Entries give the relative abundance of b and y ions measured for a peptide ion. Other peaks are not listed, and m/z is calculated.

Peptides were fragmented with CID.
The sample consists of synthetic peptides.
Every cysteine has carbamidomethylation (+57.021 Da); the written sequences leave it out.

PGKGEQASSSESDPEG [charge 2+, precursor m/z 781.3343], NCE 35
#1 1279.492=1 y13
#2 1260.534=100 b13
#3 1145.507=5 b12
#4 1058.475=12 b11
#5 965.369=4 y10
#6 929.432=8 b10
#7 894.332=6 y9
#8 842.400=1 b9
#9 807.300=3 y8
#10 755.368=13 b8
#11 743.818=53 b15^2
#12 732.808=19 y15^2
#13 720.268=5 y7
#14 704.297=4 y14^2
#15 679.297=1 b14^2
#16 668.336=18 b7
#17 633.236=3 y6
#18 630.771=11 b13^2
#19 597.299=3 b6
#20 504.194=4 y5
#21 417.162=1 y4
#22 340.198=2 b4
#23 302.135=35 y3
#24 283.176=2 b3

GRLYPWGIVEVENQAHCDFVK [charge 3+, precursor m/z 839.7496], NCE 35
#1 1712.875=6 b15
#2 1641.838=2 b14
#3 1574.727=4 y13
#4 1513.780=6 b13
#5 1475.658=8 y12
#6 1399.737=17 b12
#7 1346.616=11 y11
#8 1270.694=14 b11
#9 1247.547=23 y10
#10 1230.610=9 y20^2
#11 1186.068=100 b20^2
#12 1171.626=41 b10
#13 1152.560=9 y19^2
#14 1136.534=69 b19^2
#15 1118.505=24 y9
#16 1096.017=93 y18^2
#17 1063.000=87 b18^2
#18 1042.583=25 b9
#19 1014.486=77 y17^2
#20 1005.486=22 b17^2
#21 1004.462=13 y8
#22 965.959=4 y16^2
#23 943.515=36 b8
#24 925.471=37 b16^2
#25 876.403=39 y7
#26 856.941=9 b15^2
#27 830.431=71 b7
#28 821.423=36 b14^2
#29 805.366=44 y6
#30 787.867=16 y13^2
#31 773.409=19 b6
#32 757.394=6 b13^2
#33 738.333=12 y12^2
#34 700.372=12 b12^2
#35 673.812=21 y11^2
#36 668.307=34 y5
#37 635.851=12 b11^2
#38 624.277=6 y10^2
#39 587.330=5 b5
#40 586.317=21 b10^2
#41 559.756=16 y9^2
#42 521.795=9 b9^2
#43 508.277=14 y4
#44 502.735=2 y8^2
#45 490.277=15 b4
#46 472.261=20 b8^2
#47 438.705=4 y7^2
#48 415.719=5 b7^2
#49 403.187=8 y6^2
#50 393.250=15 y3
#51 387.208=1 b6^2
#52 334.657=1 y5^2
#53 327.214=2 b3
#54 294.169=2 b5^2
#55 254.642=1 y4^2
#56 246.181=2 y2

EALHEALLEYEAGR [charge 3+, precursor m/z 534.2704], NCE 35
#1 1006.520=18 b9
#2 877.478=18 b8
#3 837.410=6 y7
#4 764.394=27 b7
#5 724.326=49 y6
#6 713.846=1 b13^2
#7 700.862=2 y12^2
#8 685.335=9 b12^2
#9 651.310=9 b6
#10 649.817=26 b11^2
#11 595.283=100 y5
#12 585.295=18 b10^2
#13 503.764=46 b9^2
#14 475.751=5 y8^2
#15 451.230=2 b4
#16 439.243=35 b8^2
#17 432.220=55 y4
#18 419.209=26 y7^2
#19 382.701=5 b7^2
#20 362.667=11 y6^2
#21 303.178=45 y3
#22 298.145=31 y5^2
#23 232.140=19 y2
#24 216.614=1 y4^2
#25 201.087=2 b2
#26 175.119=2 y1

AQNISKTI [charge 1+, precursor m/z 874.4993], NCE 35
#1 803.462=2 y7
#2 743.405=100 b7
#3 675.404=14 y6
#4 642.357=29 b6
#5 561.361=5 y5
#6 514.262=29 b5
#7 448.277=16 y4
#8 427.230=30 b4
#9 361.245=8 y3
#10 314.146=22 b3

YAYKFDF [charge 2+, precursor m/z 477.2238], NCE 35
#1 790.377=14 y6
#2 788.361=18 b6
#3 719.340=100 y5
#4 673.334=3 b5
#5 556.277=9 y4
#6 526.266=1 b4
#7 428.182=3 y3
#8 398.171=3 b3
#9 395.692=2 y6^2
#10 394.684=7 b6^2
#11 360.174=1 y5^2
#12 281.113=2 y2
#13 235.108=37 b2
#14 166.086=9 y1

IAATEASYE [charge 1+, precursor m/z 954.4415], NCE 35
#1 841.357=2 y8
#2 807.388=100 b8
#3 770.320=15 y7
#4 699.283=10 y6
#5 644.325=9 b7
#6 598.235=10 y5
#7 557.293=15 b6
#8 486.256=5 b5
#9 469.193=4 y4
#10 398.156=1 y3
#11 311.124=2 y2

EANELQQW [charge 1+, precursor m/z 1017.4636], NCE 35
#1 888.421=2 y7
#2 817.384=17 y6
#3 813.374=100 b7
#4 703.341=9 y5
#5 685.315=54 b6
#6 574.298=16 y4
#7 557.257=25 b5
#8 461.214=18 y3
#9 444.173=26 b4
#10 333.156=7 y2
#11 315.130=4 b3

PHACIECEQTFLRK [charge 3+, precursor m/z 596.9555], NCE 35
#1 1081.546=2 y8
#2 997.387=4 b8
#3 921.515=2 y7
#4 868.344=4 b7
#5 846.403=7 y13^2
#6 821.877=9 b13^2
#7 792.473=7 y6
#8 777.874=100 y12^2
#9 743.826=7 b12^2
#10 742.355=19 y11^2
#11 708.313=9 b6
#12 687.284=4 b11^2
#13 664.414=18 y5
#14 662.340=7 y10^2
#15 613.750=4 b10^2
#16 579.271=56 b5
#17 563.366=12 y4
#18 541.277=14 y8^2
#19 499.197=4 b8^2
#20 466.187=4 b4
#21 461.261=4 y7^2
#22 434.676=4 b7^2
#23 416.298=9 y3
#24 396.740=5 y6^2
#25 354.660=2 b6^2
#26 332.711=2 y5^2
#27 306.156=2 b3
#28 303.214=5 y2
#29 290.139=2 b5^2
#30 282.187=2 y4^2
#31 235.119=21 b2
#32 233.597=2 b4^2

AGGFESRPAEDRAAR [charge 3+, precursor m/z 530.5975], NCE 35
#1 1117.491=14 b11
#2 1002.464=44 b10
#3 873.421=1 b9
#4 759.874=8 y14^2
#5 731.363=7 y13^2
#6 717.364=13 y6
#7 708.337=15 b14^2
#8 705.331=7 b7
#9 702.853=3 y12^2
#10 672.818=8 b13^2
#11 637.300=8 b12^2
#12 629.318=5 y11^2
#13 564.797=12 y10^2
#14 521.281=5 y9^2
#15 501.736=5 b10^2
#16 473.294=4 y4
#17 462.198=2 b5
#18 443.230=28 y8^2
#19 394.704=1 y7^2
#20 333.156=1 b4
#21 317.193=11 y3
#22 294.664=100 y5^2
#23 246.156=2 y2
#24 237.151=49 y4^2
#25 186.087=2 b3
#26 175.119=5 y1